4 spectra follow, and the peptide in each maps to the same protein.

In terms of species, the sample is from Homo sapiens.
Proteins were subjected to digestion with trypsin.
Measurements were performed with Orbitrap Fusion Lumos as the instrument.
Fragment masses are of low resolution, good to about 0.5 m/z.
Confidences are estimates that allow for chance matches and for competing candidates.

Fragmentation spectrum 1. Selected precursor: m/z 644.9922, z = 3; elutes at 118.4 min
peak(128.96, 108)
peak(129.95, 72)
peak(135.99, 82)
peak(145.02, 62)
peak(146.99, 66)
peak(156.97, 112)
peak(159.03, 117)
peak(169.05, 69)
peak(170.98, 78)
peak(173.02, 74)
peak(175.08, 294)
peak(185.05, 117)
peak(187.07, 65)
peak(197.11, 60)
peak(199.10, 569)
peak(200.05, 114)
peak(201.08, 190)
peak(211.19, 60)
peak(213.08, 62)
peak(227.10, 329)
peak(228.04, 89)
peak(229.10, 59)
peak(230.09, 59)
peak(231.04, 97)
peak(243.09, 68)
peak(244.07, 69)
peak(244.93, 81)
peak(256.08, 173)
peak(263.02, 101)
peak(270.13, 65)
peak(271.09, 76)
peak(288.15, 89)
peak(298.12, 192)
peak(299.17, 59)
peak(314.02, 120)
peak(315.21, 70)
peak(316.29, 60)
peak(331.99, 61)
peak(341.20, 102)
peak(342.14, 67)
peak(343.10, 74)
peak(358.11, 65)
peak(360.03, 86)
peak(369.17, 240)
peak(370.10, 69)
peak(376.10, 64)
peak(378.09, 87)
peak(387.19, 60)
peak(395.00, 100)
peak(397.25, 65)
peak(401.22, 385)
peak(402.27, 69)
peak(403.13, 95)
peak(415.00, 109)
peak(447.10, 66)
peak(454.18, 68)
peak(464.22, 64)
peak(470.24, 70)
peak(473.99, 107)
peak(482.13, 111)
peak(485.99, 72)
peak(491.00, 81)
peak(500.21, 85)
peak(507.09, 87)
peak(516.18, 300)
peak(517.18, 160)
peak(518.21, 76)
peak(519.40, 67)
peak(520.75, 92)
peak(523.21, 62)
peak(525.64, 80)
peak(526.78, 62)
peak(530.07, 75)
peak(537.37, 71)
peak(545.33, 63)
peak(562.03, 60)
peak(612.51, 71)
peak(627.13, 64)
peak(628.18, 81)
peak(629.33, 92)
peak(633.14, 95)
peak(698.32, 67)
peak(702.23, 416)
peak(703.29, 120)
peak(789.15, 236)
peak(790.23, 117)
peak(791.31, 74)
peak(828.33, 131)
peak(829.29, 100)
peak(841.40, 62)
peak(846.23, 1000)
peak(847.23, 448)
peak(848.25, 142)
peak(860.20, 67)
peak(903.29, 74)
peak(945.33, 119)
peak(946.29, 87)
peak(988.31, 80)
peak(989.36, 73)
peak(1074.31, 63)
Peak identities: {"175.08": "y_1 +R", "288.15": "y_2 +L", "401.22": "y_3 +L", "201.08": "y_3++", "516.18": "y_4 +D", "702.23": "y_6 +GE", "789.15": "y_7 +S", "846.23": "y_8 +G", "945.33": "y_9 +V", "1074.31": "y_10 +E", "227.10": "b_2 +LL", "298.12": "b_3 +A", "369.17": "b_4 +A", "482.13": "b_5 +L", "629.33": "b_6 +M[Oxidation]", "988.31": "b_9 +DDE", "156.97": "y_1-H2O", "271.09": "y_2-NH3", "628.18": "y_5-NH3", "828.33": "y_8-H2O", "199.10": "a_2", "370.10": "b_4 isotope", "402.27": "y_3 isotope", "703.29": "y_6 isotope", "790.23": "y_7 isotope", "847.23": "y_8 isotope", "946.29": "y_9 isotope"}
Peptide matches:
1) LLAALM[Oxidation]DDEVGSGEDLLR - 99%

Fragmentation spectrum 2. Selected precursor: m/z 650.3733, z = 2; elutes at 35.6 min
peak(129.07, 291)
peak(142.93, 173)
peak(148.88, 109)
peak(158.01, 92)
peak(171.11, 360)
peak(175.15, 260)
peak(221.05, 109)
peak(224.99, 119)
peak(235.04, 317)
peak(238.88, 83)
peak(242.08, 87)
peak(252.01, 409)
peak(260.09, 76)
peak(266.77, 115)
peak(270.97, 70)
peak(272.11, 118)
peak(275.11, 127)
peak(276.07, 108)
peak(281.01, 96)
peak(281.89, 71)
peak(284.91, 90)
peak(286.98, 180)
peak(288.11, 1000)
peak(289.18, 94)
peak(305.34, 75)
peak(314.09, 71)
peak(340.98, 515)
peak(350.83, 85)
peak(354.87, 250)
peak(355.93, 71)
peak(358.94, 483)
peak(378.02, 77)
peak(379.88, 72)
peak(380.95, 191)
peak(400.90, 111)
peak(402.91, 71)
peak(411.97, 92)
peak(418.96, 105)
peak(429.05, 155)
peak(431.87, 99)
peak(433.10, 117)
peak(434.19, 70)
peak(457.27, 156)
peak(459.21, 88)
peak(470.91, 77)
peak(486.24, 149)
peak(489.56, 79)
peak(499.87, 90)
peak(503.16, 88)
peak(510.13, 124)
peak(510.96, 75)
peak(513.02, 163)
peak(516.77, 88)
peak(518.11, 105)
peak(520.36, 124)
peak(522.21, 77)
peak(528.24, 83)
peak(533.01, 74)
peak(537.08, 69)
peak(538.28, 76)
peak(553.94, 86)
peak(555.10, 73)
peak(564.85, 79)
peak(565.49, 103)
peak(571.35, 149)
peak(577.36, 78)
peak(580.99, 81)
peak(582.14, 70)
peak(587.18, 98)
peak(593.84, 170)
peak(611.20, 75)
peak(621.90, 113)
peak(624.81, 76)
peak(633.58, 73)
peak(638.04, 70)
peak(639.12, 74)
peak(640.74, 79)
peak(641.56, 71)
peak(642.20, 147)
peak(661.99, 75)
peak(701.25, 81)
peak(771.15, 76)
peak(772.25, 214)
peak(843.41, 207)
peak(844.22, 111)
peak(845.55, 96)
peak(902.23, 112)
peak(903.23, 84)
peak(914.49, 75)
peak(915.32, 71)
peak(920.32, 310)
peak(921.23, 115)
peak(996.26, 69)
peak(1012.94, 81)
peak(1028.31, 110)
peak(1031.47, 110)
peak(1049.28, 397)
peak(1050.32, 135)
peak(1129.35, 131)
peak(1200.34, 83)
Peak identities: {"275.11": "y_2 +KK", "459.21": "y_4 +AI", "701.25": "y_6 +QN", "772.25": "y_7 +A", "843.41": "y_8 +A", "914.49": "y_9 +A", "1028.31": "y_10 +N", "565.49": "y_11++ +T", "171.11": "b_2 +VA", "272.11": "b_3 +T", "457.27": "b_5 +NA", "528.24": "b_6 +A", "129.07": "y_1-H2O", "510.13": "b_6-H2O", "142.93": "a_2", "844.22": "y_8 isotope"}
Peptide matches:
1) VATNAAAQNAIKK - 99%

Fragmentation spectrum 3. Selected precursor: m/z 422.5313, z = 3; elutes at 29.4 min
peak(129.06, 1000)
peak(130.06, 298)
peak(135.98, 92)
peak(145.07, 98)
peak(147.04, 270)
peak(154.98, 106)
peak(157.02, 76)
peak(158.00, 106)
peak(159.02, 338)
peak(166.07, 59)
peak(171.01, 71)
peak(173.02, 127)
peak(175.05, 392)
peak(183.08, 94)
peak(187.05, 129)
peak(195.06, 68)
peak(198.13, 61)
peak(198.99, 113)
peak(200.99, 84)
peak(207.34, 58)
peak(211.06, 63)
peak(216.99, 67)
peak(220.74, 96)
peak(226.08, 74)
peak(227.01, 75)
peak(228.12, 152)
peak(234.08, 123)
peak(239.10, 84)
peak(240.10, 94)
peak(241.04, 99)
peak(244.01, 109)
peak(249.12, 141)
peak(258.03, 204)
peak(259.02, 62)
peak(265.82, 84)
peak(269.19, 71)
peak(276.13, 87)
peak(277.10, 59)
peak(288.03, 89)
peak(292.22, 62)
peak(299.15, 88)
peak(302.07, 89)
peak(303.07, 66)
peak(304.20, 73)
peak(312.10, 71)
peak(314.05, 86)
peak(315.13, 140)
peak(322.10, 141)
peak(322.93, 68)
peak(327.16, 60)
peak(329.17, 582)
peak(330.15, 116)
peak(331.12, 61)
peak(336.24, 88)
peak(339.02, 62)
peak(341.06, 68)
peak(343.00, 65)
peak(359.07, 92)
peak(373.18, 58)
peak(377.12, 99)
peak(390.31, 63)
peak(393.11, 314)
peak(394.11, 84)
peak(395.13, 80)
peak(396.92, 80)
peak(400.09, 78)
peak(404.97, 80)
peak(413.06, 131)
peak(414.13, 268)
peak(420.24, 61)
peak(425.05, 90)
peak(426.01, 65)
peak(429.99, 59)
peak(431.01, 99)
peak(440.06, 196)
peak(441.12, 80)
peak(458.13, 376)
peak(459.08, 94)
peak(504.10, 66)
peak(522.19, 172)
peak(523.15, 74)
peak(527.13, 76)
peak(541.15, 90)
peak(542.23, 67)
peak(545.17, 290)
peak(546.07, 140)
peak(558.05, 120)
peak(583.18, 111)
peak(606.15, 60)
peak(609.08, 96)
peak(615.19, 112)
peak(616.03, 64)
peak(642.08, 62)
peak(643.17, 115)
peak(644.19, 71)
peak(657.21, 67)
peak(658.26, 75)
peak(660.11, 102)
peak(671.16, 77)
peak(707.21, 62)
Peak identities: {"175.05": "y_1 +R", "322.10": "y_2 +M[Oxidation]", "393.11": "y_3 +A", "522.19": "y_4 +E", "228.12": "b_2 +VK", "299.15": "b_3 +A", "414.13": "b_4 +D", "657.21": "b_6 +QD", "329.17": "b_6++", "157.02": "y_1-H2O", "158.00": "y_1-NH3", "211.06": "b_2-NH3", "394.11": "y_3 isotope", "523.15": "y_4 isotope"}
Peptide matches:
1) VKADQDSEAM[Oxidation]R - 99%

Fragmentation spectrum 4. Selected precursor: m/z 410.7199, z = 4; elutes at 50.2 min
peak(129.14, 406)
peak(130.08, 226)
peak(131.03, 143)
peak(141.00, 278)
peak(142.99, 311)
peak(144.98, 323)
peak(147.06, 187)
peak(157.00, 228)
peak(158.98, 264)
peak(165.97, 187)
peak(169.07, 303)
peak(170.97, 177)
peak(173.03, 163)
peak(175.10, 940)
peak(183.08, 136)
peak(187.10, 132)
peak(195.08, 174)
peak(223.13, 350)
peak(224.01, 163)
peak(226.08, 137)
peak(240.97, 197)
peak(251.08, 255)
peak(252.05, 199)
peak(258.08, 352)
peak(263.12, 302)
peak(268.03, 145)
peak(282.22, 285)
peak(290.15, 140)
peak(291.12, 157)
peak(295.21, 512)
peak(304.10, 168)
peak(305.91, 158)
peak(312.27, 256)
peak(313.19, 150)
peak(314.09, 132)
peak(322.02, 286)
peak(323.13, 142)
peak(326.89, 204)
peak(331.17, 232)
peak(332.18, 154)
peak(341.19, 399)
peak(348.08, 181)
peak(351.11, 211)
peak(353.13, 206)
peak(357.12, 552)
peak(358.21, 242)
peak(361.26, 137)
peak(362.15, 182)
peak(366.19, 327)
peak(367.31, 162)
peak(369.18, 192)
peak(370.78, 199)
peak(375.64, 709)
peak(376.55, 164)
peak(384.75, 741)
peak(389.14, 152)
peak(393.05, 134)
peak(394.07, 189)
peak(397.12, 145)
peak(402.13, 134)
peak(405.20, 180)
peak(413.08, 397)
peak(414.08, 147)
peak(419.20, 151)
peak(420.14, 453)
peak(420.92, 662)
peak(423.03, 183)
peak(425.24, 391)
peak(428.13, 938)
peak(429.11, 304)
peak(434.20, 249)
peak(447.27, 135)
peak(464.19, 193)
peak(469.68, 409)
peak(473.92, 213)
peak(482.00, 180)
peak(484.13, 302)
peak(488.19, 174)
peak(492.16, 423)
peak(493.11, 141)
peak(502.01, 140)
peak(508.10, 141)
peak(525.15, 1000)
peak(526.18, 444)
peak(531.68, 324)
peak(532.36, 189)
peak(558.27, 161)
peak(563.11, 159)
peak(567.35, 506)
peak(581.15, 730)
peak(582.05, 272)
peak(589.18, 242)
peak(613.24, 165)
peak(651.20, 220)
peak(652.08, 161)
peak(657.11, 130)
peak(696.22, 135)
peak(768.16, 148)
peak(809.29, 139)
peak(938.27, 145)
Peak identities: {"175.10": "y_1 +R", "322.02": "y_2 +M[Oxidation]", "420.92": "y_3 +V", "492.16": "y_4 +A", "589.18": "y_5 +P", "295.21": "y_5++", "158.98": "b_2 +TG", "768.16": "b_8", "384.75": "b_8++", "434.20": "b_9++ +V", "938.27": "b_10 +A", "469.68": "b_10++", "141.00": "b_2-H2O", "341.19": "b_7++ or b_4-NH3", "493.11": "y_4 isotope"}
Peptide matches:
1) TGKAEHGSVALPAVM[Oxidation]R - 99%

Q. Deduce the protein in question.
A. Talin-2 (TLN2, Q9Y4G6).